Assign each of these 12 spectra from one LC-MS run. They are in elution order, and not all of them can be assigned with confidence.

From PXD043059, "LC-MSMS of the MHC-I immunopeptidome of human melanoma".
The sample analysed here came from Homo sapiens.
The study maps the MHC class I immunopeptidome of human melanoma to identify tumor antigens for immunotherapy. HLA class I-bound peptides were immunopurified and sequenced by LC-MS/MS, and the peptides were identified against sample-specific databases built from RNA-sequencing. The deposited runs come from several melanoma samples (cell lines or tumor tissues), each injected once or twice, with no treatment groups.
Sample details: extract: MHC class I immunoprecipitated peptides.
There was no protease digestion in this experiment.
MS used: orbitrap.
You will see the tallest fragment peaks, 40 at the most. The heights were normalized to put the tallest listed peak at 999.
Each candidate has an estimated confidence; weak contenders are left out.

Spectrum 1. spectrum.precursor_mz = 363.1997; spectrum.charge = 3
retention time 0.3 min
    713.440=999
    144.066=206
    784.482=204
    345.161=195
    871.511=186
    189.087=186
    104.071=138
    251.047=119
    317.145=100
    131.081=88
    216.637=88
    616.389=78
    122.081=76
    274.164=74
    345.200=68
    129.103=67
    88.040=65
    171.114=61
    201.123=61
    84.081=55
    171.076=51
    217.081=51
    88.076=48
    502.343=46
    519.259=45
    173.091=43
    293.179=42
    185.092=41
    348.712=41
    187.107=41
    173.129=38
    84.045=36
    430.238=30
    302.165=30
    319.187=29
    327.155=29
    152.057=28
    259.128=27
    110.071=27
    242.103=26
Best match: DTSAPNAKRK
Confidence: fairly confident, 85%
Runners-up: something else [doubtful, 15%]
Fragment matches:
Imm-K-NH3: 84.08
a1: 88.04
y1-H2O: 129.10
a2: 189.09
b2: 217.08
y6-NH3²⁺: 348.71
y4: 502.34
y5: 616.39
y6: 713.44
y7: 784.48
y8: 871.51

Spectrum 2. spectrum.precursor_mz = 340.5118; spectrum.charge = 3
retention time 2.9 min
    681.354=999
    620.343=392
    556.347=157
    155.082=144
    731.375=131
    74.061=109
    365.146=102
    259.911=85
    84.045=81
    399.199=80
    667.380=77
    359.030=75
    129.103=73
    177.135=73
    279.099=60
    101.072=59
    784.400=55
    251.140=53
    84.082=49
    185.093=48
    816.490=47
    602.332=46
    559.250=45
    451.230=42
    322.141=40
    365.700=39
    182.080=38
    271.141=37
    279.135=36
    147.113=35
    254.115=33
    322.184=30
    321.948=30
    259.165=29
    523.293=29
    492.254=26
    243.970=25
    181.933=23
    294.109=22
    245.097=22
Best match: EAAQPM(ox)TKK
Confidence: tentative, 45%
Runners-up: something else [tentative, 55%]
Fragment matches:
y1²⁺: 74.06
Imm-E-H2O: 84.05
Imm-K-NH3: 84.08
Imm-Q: 101.07
y1-H2O: 129.10
y1: 147.11
b3-H2O: 254.12
internal-AAQ: 271.14
y6-H2O²⁺: 365.70
y4: 523.29
y5-CH4SO: 556.35
y5-H2O: 602.33
y5: 620.34
y6-NH3: 731.38

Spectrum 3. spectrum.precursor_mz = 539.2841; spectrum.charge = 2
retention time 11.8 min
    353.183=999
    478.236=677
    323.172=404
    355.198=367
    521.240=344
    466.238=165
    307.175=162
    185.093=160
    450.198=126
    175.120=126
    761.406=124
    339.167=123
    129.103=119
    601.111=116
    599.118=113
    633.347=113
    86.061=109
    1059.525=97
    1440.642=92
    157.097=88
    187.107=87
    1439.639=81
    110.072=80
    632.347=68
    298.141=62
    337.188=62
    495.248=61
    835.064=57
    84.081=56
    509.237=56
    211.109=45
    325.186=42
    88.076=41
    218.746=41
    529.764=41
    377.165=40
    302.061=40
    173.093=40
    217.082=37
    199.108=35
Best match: none found

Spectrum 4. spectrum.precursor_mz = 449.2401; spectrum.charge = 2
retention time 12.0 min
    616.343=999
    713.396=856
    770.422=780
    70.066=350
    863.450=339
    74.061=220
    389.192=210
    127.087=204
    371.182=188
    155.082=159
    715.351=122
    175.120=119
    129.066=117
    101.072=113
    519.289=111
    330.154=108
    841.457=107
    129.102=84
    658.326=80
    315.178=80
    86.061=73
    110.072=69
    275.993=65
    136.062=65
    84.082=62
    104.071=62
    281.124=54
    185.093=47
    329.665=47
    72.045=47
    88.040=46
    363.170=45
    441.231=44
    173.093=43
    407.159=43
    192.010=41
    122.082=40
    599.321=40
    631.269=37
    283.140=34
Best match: not identified

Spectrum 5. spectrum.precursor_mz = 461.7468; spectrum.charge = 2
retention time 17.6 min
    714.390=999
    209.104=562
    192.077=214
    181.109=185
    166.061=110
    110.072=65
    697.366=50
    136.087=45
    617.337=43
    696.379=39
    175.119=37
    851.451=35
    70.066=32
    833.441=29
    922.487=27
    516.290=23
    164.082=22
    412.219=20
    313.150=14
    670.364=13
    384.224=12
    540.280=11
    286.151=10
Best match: AHPTNVQR
Confidence: fairly confident, 95%
Fragment matches:
Imm-P: 70.07
Imm-H: 110.07
y1: 175.12
a2: 181.11
b2: 209.10
y2-NH3: 286.15
internal-PTN: 313.15
internal-PTNV: 412.22
y4: 516.29
internal-PTNVQ: 540.28
y5: 617.34
y6-H2O: 696.38
y6-NH3: 697.37
y6: 714.39
y7-H2O: 833.44
y7: 851.45
parent: 922.49

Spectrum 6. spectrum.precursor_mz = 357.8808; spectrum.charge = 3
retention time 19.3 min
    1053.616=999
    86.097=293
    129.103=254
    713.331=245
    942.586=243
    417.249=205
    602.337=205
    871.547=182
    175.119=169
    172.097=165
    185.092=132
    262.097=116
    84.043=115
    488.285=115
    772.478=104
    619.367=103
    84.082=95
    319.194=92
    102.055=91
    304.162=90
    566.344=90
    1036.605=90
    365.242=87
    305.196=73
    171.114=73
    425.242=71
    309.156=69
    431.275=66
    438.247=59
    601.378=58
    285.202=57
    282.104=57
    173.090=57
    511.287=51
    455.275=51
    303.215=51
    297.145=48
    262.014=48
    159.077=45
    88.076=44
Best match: EAVRKALER
Confidence: confident, 98%
Fragment matches:
Imm-E-H2O: 84.04
Imm-K-NH3: 84.08
Imm-L/I: 86.10
a1: 102.06
a2: 173.09
y1: 175.12
y2: 304.16
b6-H2O²⁺: 319.19
y3: 417.25
b4-H2O: 438.25
y4: 488.29
b5-H2O: 566.34
y6: 772.48
y7: 871.55
y8: 942.59

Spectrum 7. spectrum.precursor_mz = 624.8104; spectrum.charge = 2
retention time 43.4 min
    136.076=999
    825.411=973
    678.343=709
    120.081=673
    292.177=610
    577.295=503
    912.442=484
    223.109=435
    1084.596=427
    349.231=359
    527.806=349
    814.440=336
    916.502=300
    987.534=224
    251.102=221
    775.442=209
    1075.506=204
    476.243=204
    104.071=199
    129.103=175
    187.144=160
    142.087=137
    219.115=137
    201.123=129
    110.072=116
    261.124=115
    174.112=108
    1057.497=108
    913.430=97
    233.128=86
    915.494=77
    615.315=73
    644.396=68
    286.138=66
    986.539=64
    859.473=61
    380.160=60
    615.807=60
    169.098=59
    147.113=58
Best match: not identified

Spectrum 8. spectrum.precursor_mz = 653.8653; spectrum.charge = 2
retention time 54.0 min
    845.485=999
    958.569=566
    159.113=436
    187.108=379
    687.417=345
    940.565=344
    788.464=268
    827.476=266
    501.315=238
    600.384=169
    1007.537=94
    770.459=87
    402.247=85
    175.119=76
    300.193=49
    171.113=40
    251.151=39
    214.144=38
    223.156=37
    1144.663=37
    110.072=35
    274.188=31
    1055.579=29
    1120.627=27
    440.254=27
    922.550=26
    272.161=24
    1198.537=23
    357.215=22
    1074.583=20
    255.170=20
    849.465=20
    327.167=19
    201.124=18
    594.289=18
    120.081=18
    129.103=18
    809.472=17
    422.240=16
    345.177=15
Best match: no peptide assigned

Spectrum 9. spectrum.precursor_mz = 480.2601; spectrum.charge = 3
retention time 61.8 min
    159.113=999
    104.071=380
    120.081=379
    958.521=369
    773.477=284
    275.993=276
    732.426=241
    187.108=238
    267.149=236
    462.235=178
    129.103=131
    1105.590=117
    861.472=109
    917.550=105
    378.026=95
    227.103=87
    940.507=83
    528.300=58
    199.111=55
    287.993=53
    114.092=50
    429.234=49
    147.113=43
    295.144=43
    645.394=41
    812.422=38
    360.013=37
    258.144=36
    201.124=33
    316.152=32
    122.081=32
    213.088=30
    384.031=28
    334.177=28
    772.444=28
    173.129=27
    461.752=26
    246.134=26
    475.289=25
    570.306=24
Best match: SVFFPESGLAKEK
Confidence: confident, 98%
Fragment matches:
Imm-F: 120.08
y1-H2O: 129.10
y1: 147.11
a2: 159.11
b2: 187.11
internal-PE: 227.10
y2-H2O: 258.14
internal-FF-CO: 267.15
internal-FF: 295.14
b3: 334.18
y4: 475.29
y6: 645.39
y7: 732.43
y8: 861.47
y9-H2O: 940.51
y9: 958.52
y10: 1105.59

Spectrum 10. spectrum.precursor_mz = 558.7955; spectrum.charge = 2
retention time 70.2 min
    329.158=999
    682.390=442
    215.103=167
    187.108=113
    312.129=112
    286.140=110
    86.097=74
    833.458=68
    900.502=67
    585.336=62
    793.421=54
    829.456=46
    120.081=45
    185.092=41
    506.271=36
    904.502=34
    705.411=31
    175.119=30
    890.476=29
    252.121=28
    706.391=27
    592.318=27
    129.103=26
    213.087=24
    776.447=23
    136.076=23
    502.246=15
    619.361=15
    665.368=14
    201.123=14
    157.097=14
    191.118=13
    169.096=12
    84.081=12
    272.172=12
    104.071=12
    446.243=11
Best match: DPAGALQAAFR
Confidence: fairly confident, 85%
Runners-up: something else [doubtful, 15%]
Fragment matches:
Imm-L/I: 86.10
Imm-F: 120.08
y1: 175.12
a2: 185.09
b2: 213.09
y5: 592.32
y6: 705.41
y7: 776.45
y8: 833.46
y9: 904.50

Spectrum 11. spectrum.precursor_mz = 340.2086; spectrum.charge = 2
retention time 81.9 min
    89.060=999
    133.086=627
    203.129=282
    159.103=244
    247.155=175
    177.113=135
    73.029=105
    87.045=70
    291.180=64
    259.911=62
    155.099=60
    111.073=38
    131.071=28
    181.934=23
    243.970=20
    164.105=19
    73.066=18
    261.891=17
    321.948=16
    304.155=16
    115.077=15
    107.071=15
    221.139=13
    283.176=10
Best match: no confident match

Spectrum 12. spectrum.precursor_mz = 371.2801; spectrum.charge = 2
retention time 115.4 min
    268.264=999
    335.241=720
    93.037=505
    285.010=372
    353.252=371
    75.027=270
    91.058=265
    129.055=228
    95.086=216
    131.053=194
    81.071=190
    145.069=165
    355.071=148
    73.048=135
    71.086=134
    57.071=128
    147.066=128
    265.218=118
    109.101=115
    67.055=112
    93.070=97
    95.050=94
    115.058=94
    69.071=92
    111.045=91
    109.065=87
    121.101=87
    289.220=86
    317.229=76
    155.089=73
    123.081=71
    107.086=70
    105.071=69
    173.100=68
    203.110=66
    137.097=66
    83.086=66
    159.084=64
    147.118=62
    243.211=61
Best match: no peptide assigned